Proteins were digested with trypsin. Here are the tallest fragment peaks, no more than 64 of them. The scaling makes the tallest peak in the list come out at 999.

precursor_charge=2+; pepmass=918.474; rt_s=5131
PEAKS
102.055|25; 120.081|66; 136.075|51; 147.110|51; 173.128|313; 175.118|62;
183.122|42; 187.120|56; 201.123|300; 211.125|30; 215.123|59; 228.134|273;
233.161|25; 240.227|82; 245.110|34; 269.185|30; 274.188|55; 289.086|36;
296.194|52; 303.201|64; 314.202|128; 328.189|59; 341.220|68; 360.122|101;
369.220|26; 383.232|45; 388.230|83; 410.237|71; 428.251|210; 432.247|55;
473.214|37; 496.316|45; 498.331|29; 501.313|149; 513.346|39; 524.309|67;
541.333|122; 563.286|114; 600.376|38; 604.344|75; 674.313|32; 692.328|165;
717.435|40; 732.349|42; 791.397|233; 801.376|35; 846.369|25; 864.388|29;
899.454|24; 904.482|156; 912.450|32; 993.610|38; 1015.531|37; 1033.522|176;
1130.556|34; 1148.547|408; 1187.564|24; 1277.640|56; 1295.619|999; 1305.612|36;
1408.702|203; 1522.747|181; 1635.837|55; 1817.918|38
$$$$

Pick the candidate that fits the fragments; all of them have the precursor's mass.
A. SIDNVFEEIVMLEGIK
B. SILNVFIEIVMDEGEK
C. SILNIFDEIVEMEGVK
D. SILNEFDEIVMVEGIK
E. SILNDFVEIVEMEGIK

C. b and y ions that find a matching peak: 3 for A, 7 for B, 16 for C, 7 for D and 7 for E.

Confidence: confident
Peak identities: immonium E (102.055), immonium F (120.081), y1+ (147.110), a2+ (173.128), b2+ (201.123), internal-LN (228.134), b3-H2O+ (296.194), y3+ (303.201), internal-ILN (341.220), b4-H2O+ (410.237), b4+ (428.251), y4+ (432.247), b5-NH3+ (524.309), b5+ (541.333), y5+ (563.286), y6-H2O+ (674.313), y6+ (692.328), y7+ (791.397), y8+ (904.482), y9+ (1033.522), y10+ (1148.547), y11+ (1295.619), y12+ (1408.702), y13+ (1522.747), y14+ (1635.837)